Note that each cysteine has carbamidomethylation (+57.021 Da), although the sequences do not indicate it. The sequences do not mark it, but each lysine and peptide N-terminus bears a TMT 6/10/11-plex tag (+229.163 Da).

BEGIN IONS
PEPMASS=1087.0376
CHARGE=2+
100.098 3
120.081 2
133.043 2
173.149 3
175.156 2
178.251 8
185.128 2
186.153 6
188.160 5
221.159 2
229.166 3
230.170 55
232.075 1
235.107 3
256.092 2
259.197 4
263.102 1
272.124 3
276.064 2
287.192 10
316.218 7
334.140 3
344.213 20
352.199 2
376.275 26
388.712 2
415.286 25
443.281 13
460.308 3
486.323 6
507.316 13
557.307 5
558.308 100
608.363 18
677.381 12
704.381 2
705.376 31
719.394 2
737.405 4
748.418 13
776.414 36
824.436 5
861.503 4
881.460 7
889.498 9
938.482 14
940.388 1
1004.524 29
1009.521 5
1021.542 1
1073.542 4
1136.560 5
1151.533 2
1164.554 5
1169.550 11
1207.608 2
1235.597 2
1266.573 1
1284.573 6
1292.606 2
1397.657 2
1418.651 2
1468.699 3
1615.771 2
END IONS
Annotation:
F immonium: 120.081
C(cam) immonium: 133.043
int. AL: 185.128
cleaved tag: 230.170
int. CA: 232.075
int. DF-28: 235.107
a1: 259.197
int. DF: 263.102
int. GVD: 272.124
int. DC: 276.064
b1: 287.192
a2: 316.218
int. DFA: 334.140
b2: 344.213
y1: 376.275
a3: 415.286
b3: 443.281
y2: 507.316
b4: 558.308
y3: 608.363
a5: 677.381
b5: 705.376
y4-18: 719.394
y4: 737.405
a6: 748.418
b6: 776.414
y5: 824.436
a7: 861.503
y6: 881.460
b7: 889.498
y7: 938.482
b8: 1004.524
y8: 1009.521
a9: 1136.560
y9-18: 1151.533
b9: 1164.554
y9: 1169.550
b10: 1235.597
y10-18: 1266.573
y10: 1284.573
b11: 1292.606
y11: 1397.657
b13-18: 1418.651
y12: 1468.699
y13: 1615.771
Rank 1: GGVDFALDCAGGSETMK
Certainty: 0.99
Modified residues: only the fixed ones | Formula: C86[13C]8H151N21[15N]2O31S2 | Mass error: +0.4 ppm | Cleavages seen: 16 of 16 | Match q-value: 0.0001 | Species: Homo sapiens | Observed mass: 2172.061 Da

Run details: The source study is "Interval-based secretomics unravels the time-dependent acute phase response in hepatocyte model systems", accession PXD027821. Derived from Homo sapiens. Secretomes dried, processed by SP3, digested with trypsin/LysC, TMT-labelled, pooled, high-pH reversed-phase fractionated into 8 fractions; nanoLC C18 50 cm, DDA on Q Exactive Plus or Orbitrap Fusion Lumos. Conditions of this sample: material: secretome (cell culture supernatant). The protein sample was treated with trypsin for digestion.